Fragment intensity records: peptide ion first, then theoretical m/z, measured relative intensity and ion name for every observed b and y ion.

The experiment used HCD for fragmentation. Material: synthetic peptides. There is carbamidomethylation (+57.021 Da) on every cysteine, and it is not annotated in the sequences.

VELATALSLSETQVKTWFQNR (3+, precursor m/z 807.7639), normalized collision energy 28
Mz:229.118 ab:1.00 assignment:b(2)
Mz:1005.026 ab:0.80 assignment:y(17)²⁺
Mz:862.442 ab:0.77 assignment:y(14)²⁺
Mz:918.984 ab:0.67 assignment:y(15)²⁺
Mz:1040.545 ab:0.56 assignment:y(18)²⁺
Mz:954.502 ab:0.54 assignment:y(16)²⁺
Mz:1097.087 ab:0.52 assignment:y(19)²⁺
Mz:342.202 ab:0.47 assignment:b(3)
Mz:762.384 ab:0.28 assignment:y(12)²⁺
Mz:818.926 ab:0.23 assignment:y(13)²⁺
Mz:851.416 ab:0.15 assignment:y(6)
Mz:413.239 ab:0.15 assignment:b(4)
Mz:585.324 ab:0.12 assignment:b(6)
Mz:979.511 ab:0.12 assignment:y(7)
Mz:564.289 ab:0.08 assignment:y(4)
Mz:750.368 ab:0.08 assignment:y(5)
Mz:654.346 ab:0.08 assignment:y(10)²⁺
Mz:514.287 ab:0.08 assignment:b(5)
Mz:1161.608 ab:0.07 assignment:y(20)²⁺
Mz:718.868 ab:0.06 assignment:y(11)²⁺
Mz:1078.579 ab:0.06 assignment:y(8)
Mz:1523.760 ab:0.05 assignment:y(12)
Mz:1307.686 ab:0.05 assignment:y(10)
Mz:417.220 ab:0.04 assignment:y(3)
Mz:698.408 ab:0.04 assignment:b(7)
Mz:175.119 ab:0.03 assignment:y(1)
Mz:490.259 ab:0.03 assignment:y(7)²⁺
Mz:1206.638 ab:0.03 assignment:y(9)
Mz:1436.728 ab:0.02 assignment:y(11)
Mz:289.162 ab:0.02 assignment:y(2)
Mz:785.440 ab:0.01 assignment:b(8)

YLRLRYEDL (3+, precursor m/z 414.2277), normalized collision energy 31
Mz:555.291 ab:1.00 assignment:b(8)²⁺
Mz:497.777 ab:0.37 assignment:b(7)²⁺
Mz:132.102 ab:0.26 assignment:y(1)
Mz:351.724 ab:0.19 assignment:b(5)²⁺
Mz:482.764 ab:0.10 assignment:y(7)²⁺
Mz:433.256 ab:0.07 assignment:b(3)
Mz:539.306 ab:0.05 assignment:y(8)²⁺
Mz:277.155 ab:0.02 assignment:b(2)

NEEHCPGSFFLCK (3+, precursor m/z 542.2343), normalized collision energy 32
Mz:567.296 ab:1.00 assignment:y(4)
Mz:307.143 ab:0.94 assignment:y(2)
Mz:420.228 ab:0.76 assignment:y(3)
Mz:955.471 ab:0.44 assignment:y(8)
Mz:714.364 ab:0.42 assignment:y(5)
Mz:801.396 ab:0.32 assignment:y(6)
Mz:670.225 ab:0.25 assignment:b(5)
Mz:147.113 ab:0.17 assignment:y(1)
Mz:858.418 ab:0.15 assignment:y(7)
Mz:510.194 ab:0.14 assignment:b(4)
Mz:1115.501 ab:0.13 assignment:y(9)
Mz:244.093 ab:0.11 assignment:b(2)
Mz:357.686 ab:0.11 assignment:y(5)²⁺
Mz:478.239 ab:0.09 assignment:y(8)²⁺
Mz:824.299 ab:0.09 assignment:b(7)
Mz:911.331 ab:0.09 assignment:b(8)
Mz:284.152 ab:0.08 assignment:y(4)²⁺
Mz:626.784 ab:0.06 assignment:y(10)²⁺
Mz:691.305 ab:0.03 assignment:y(11)²⁺
Mz:558.254 ab:0.03 assignment:y(9)²⁺
Mz:755.826 ab:0.02 assignment:y(12)²⁺
Mz:1058.400 ab:0.02 assignment:b(9)
Mz:412.653 ab:0.02 assignment:b(7)²⁺
Mz:335.616 ab:0.01 assignment:b(5)²⁺

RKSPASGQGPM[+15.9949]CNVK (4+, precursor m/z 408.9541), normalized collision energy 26
Mz:435.233 ab:1.00 assignment:b(9)²⁺
Mz:520.255 ab:0.83 assignment:y(4)
Mz:382.675 ab:0.46 assignment:y(6)²⁺
Mz:667.290 ab:0.34 assignment:y(5)
Mz:147.113 ab:0.26 assignment:y(1)
Mz:372.235 ab:0.17 assignment:b(3)
Mz:406.722 ab:0.16 assignment:b(8)²⁺
Mz:342.693 ab:0.13 assignment:b(7)²⁺
Mz:557.277 ab:0.11 assignment:b(11)²⁺
Mz:270.666 ab:0.11 assignment:b(5)²⁺
Mz:764.343 ab:0.10 assignment:y(6)

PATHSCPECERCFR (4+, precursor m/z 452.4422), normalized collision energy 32
Mz:577.247 ab:1.00 assignment:y(8)²⁺
Mz:700.779 ab:0.68 assignment:y(10)²⁺
Mz:657.263 ab:0.30 assignment:y(9)²⁺
Mz:513.208 ab:0.20 assignment:y(11)³⁺
Mz:464.200 ab:0.19 assignment:y(6)²⁺
Mz:570.570 ab:0.15 assignment:y(13)³⁺
Mz:528.721 ab:0.13 assignment:y(7)²⁺
Mz:204.106 ab:0.09 assignment:b(4)²⁺
Mz:769.308 ab:0.09 assignment:y(11)²⁺
Mz:546.891 ab:0.06 assignment:y(12)³⁺
Mz:327.637 ab:0.05 assignment:b(6)²⁺
Mz:175.119 ab:0.03 assignment:y(1)
Mz:319.663 ab:0.03 assignment:y(4)²⁺
Mz:169.097 ab:0.03 assignment:b(2)
Mz:247.622 ab:0.03 assignment:b(5)²⁺
Mz:407.204 ab:0.02 assignment:b(4)
Mz:482.218 ab:0.02 assignment:y(3)

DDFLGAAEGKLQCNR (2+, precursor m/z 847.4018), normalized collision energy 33
Mz:1203.590 ab:1.00 assignment:y(11)
Mz:875.452 ab:0.65 assignment:y(7)
Mz:378.130 ab:0.60 assignment:b(3)
Mz:1075.531 ab:0.60 assignment:y(9)
Mz:1004.494 ab:0.47 assignment:y(8)
Mz:690.335 ab:0.35 assignment:y(5)
Mz:602.299 ab:0.34 assignment:y(11)²⁺
Mz:1146.568 ab:0.25 assignment:y(10)
Mz:577.251 ab:0.22 assignment:y(4)
Mz:231.061 ab:0.21 assignment:b(2)
Mz:658.841 ab:0.19 assignment:y(12)²⁺
Mz:732.375 ab:0.17 assignment:y(13)²⁺
Mz:1316.674 ab:0.14 assignment:y(12)
Mz:449.193 ab:0.14 assignment:y(3)
Mz:548.235 ab:0.12 assignment:b(5)
Mz:619.272 ab:0.11 assignment:b(6)
Mz:538.269 ab:0.11 assignment:y(9)²⁺
Mz:573.788 ab:0.11 assignment:y(10)²⁺
Mz:818.430 ab:0.10 assignment:y(6)
Mz:175.119 ab:0.07 assignment:y(1)
Mz:491.214 ab:0.06 assignment:b(4)
Mz:789.888 ab:0.06 assignment:y(14)²⁺
Mz:438.229 ab:0.05 assignment:y(7)²⁺
Mz:289.162 ab:0.05 assignment:y(2)
Mz:502.751 ab:0.03 assignment:y(8)²⁺
Mz:1117.552 ab:0.01 assignment:b(11)
Mz:1245.611 ab:0.01 assignment:b(12)

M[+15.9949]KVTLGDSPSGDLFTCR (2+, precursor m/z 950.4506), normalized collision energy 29
Mz:1311.563 ab:1.00 assignment:y(12)
Mz:1525.695 ab:0.90 assignment:y(14)
Mz:1139.515 ab:0.73 assignment:y(10)
Mz:375.206 ab:0.68 assignment:b(3)
Mz:1052.483 ab:0.58 assignment:y(9)
Mz:1424.647 ab:0.35 assignment:y(13)
Mz:276.138 ab:0.29 assignment:b(2)
Mz:696.350 ab:0.29 assignment:y(5)
Mz:1624.764 ab:0.28 assignment:y(15)
Mz:175.119 ab:0.24 assignment:y(1)
Mz:589.338 ab:0.23 assignment:b(5)
Mz:476.254 ab:0.17 assignment:b(4)
Mz:761.386 ab:0.16 assignment:b(7)
Mz:1254.542 ab:0.15 assignment:y(11)
Mz:876.933 ab:0.13 assignment:y(16)²⁺
Mz:1204.551 ab:0.11 assignment:b(12)
Mz:868.398 ab:0.09 assignment:y(7)

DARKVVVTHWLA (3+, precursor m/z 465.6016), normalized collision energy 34
Mz:503.793 ab:1.00 assignment:b(9)²⁺
Mz:596.833 ab:0.18 assignment:b(10)²⁺
Mz:471.267 ab:0.13 assignment:b(4)
Mz:203.139 ab:0.13 assignment:y(2)
Mz:570.336 ab:0.08 assignment:b(5)
Mz:285.672 ab:0.07 assignment:b(5)²⁺
Mz:389.218 ab:0.05 assignment:y(3)
Mz:335.206 ab:0.04 assignment:b(6)²⁺
Mz:669.404 ab:0.03 assignment:b(6)
Mz:627.325 ab:0.03 assignment:y(5)
Mz:869.520 ab:0.03 assignment:b(8)
Mz:726.393 ab:0.03 assignment:y(6)
Mz:1006.579 ab:0.03 assignment:b(9)
Mz:526.277 ab:0.03 assignment:y(4)
Mz:768.473 ab:0.03 assignment:b(7)
Mz:343.172 ab:0.02 assignment:b(3)
Mz:653.375 ab:0.02 assignment:b(11)²⁺
Mz:435.264 ab:0.01 assignment:b(8)²⁺
Mz:187.071 ab:0.01 assignment:b(2)
Mz:236.137 ab:0.01 assignment:b(4)²⁺
Mz:384.740 ab:0.01 assignment:b(7)²⁺